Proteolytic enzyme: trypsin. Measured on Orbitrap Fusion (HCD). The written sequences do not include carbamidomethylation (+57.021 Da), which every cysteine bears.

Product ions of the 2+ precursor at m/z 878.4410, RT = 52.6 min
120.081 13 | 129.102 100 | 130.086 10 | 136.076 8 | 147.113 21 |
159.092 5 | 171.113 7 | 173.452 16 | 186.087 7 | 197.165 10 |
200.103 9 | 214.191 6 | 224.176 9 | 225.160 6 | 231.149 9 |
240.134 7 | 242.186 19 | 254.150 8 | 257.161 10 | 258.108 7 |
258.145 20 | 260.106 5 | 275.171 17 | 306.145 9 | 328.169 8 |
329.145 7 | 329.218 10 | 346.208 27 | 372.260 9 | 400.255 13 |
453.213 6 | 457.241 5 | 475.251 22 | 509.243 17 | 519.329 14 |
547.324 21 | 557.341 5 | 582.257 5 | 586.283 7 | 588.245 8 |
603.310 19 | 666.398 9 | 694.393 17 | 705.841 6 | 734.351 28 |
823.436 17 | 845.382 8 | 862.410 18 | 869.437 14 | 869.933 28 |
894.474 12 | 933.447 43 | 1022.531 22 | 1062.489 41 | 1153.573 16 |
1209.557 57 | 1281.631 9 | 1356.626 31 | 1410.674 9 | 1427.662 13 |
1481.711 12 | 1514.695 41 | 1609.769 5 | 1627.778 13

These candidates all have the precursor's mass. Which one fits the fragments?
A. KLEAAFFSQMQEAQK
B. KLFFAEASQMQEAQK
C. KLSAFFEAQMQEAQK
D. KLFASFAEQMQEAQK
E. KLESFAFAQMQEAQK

Answer C: KLSAFFEAQMQEAQK. Counting the matched b and y ions gives 18 for A, 18 for B, 28 for C, 22 for D and 20 for E.

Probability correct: 99%
Peak identities:
| m/z | ion |
|---|---|
| 129.102 | y1-H2O |
| 1209.557 | y10 |
| 933.447 | y8 |
| 1062.489 | y9 |
| 1514.695 | y13 |
| 1356.626 | y11 |
| 869.933 | prec-NH3²⁺ |
| 734.351 | y6 |
| 346.208 | y3 |
| 475.251 | y4 |
| 1022.531 | b9 |
| 547.324 | b5 |
| 147.113 | y1 |
| 258.145 | y2-NH3 |
| 242.186 | b2 |
| 603.310 | y5 |
| 862.410 | y7 |
| 275.171 | y2 |
| 823.436 | b7 |
| 694.393 | b6 |
| 1153.573 | b10 |
| 869.437 | prec-H2O²⁺ |
| 519.329 | a5 |
| 120.081 | imm(F) |
| 400.255 | b4 |
| 1627.778 | y14 |
| 1427.662 | y12 |
| 894.474 | b8 |
| 1481.711 | b13 |
| 329.218 | b3 |
| 257.161 | y2-H2O |
| 130.086 | y1-NH3 |
| 224.176 | b2-H2O |
| 306.145 | internal SAF |
| 666.398 | a6 |
| 372.260 | a4 |
| 1281.631 | b11 |
| 200.103 | internal AQ |
| 1410.674 | b12 |
| 845.382 | y7-NH3 |
| 329.145 | internal EAQ |
| 586.283 | y5-NH3 |
| 258.108 | internal QE |
| 225.160 | b2-NH3 |
| 705.841 | b12²⁺ |
| 214.191 | a2 |
| 453.213 | internal SAFF |
| 457.241 | y4-H2O |
| 260.106 | internal QM |
| 1609.769 | b14 |